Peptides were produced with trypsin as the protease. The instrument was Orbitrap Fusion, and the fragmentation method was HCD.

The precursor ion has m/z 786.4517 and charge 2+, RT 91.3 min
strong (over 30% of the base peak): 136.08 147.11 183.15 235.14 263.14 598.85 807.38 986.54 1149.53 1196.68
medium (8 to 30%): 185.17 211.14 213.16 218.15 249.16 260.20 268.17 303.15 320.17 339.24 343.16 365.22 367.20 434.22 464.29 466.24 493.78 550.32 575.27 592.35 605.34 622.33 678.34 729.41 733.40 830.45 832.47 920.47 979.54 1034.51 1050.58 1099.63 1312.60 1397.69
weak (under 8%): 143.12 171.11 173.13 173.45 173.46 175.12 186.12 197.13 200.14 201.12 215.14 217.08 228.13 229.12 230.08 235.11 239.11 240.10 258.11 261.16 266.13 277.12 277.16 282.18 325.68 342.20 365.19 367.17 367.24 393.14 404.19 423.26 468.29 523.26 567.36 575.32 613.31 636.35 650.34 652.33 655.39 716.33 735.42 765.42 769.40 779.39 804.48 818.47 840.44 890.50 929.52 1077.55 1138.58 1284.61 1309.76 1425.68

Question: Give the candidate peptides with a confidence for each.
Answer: YVLPLGVTHQVFAK (firm)

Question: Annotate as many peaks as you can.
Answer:
a2 235.14
Imm-Y 136.08
b2 263.14
y1 147.11
y11 1196.68
y9 986.54
int(LP-28) 183.15
y11(2+) 598.85
y7 830.45
int(LP) 211.14
y10 1099.63
int(VL-28) 185.17
int(PLG) 268.17
y6 729.41
int(VL) 213.16
y3 365.22
y5 592.35
y2 218.15
y9(2+) 493.78
int(PLGVTH) 605.34
y10(2+) 550.32
y4 464.29
int(VTHQ) 466.24
int(PLGV) 367.24
y2-17 201.12
int(THQ) 367.17
int(QV) 228.13
y8 929.52
y12 1309.76
int(HQ) 266.13
y2-18 200.14
y12(2+) 655.39
int(TH) 239.11
int(LG-28) 143.12
y5-17 575.32
int(HQV) 365.19
int(LG) 171.11
Probably mixed in: YRNPFELNDYIK [z=2] - y2 260.20, b2 320.17, y3 423.26, b3 434.22, y5 652.33, b5 678.34, y6 765.42, b6 807.38, b7 920.47, b8 1034.51, y9 1138.58, b9 1149.53, b10 1312.60, b11 1425.68